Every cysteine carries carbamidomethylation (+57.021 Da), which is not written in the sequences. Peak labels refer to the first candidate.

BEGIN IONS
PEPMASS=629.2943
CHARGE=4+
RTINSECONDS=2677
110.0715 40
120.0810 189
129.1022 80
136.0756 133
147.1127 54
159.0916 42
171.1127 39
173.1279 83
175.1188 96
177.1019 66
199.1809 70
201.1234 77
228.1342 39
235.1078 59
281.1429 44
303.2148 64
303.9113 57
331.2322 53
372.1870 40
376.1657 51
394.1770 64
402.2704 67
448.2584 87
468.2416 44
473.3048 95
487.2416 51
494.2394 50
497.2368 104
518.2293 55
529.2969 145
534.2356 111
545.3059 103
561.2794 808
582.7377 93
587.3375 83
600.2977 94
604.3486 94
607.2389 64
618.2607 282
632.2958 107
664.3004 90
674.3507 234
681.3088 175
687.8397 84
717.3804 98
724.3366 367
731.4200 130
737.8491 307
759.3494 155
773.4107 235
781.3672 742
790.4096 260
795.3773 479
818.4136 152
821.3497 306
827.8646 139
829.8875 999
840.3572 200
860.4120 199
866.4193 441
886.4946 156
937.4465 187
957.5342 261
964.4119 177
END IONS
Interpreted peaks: 175.1188 = y1 +R, 561.2794 = y4 +PAW[Dioxidation], 281.1429 = y4++, 724.3366 = y5 +Y, 795.3773 = y6 +A, 866.4193 = y7 +A, 937.4465 = y8 +A, 821.3497 = b8, 518.2293 = b10++ +VD, 582.7377 = b11++ +E, 618.2607 = b12++ +A, 376.1657 = y2-NH3, 110.0715 = H immonium, 136.0756 = Y immonium, 159.0916 = W immonium
Shortlist: {"APHSPDSEVDEAIASAAAAYPAW[Dioxidation]R": "40%", "other": "60%"}

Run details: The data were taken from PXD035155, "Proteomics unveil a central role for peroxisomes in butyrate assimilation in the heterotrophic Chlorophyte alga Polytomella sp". Organism: Polytomella sp. SAG 198.80. Recorded for this sample: strain: SAG 198.80; material: cells; medium: HBP medium with butyrate (1 gC/L); time: exponential growth phase. Digestion was done with trypsin. Spectrometer: Q Exactive HF.